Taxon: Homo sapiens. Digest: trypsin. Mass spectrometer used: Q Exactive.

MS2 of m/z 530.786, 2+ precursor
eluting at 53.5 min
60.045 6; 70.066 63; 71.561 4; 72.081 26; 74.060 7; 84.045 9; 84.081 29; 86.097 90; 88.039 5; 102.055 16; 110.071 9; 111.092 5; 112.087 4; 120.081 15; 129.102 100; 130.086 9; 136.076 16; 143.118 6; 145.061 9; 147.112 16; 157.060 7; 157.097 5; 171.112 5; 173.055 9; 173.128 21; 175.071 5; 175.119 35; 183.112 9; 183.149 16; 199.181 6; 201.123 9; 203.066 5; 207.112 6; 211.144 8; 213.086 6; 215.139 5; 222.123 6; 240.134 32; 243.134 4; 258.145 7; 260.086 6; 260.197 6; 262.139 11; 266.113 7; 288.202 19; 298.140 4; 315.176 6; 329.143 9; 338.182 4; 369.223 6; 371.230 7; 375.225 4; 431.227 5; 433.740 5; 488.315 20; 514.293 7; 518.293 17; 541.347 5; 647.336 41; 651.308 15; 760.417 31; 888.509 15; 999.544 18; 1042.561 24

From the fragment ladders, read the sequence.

The neutral mass of the precursor (m/z 530.786, 2+) is 1059.557 Da.

Start at 19.018 (water plus a proton) and follow the y series from the C-terminus:
y1 175.119: +156.101 = R
y2 288.202: +113.083 = L/I
y4 518.293: +230.091 = tentatively E + T, or M + V, order unknown
y5 647.336: +129.043 = E
y6 760.417: +113.081 = L/I
y7 888.509: +128.092 = K
From the final y ion to the full peptide (MH+): 172.06 = tentatively D + G, order unknown

Sequence with mass gaps: {172.06}KLE{230.091}LR. Mass does not tell L from I, so L stands for either.

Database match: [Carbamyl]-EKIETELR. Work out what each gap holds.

- [Carbamyl]-E: calculated 172.048, observed 172.06
- TE: calculated 230.090, observed 230.091
The whole peptide comes to 1059.556 Da, against 1059.557 measured.

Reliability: 85%
Fragment ions: 74.060 immonium T | 84.045 immonium E-H2O | 84.081 immonium K-NH3 | 86.097 immonium L/I | 102.055 immonium E | 112.087 immonium R-NH3 | 145.061 a1 | 173.055 b1 | 175.119 y1 | 288.202 y2 | 371.230 int(KIE) | 518.293 y4 | 647.336 y5 | 760.417 y6 | 888.509 y7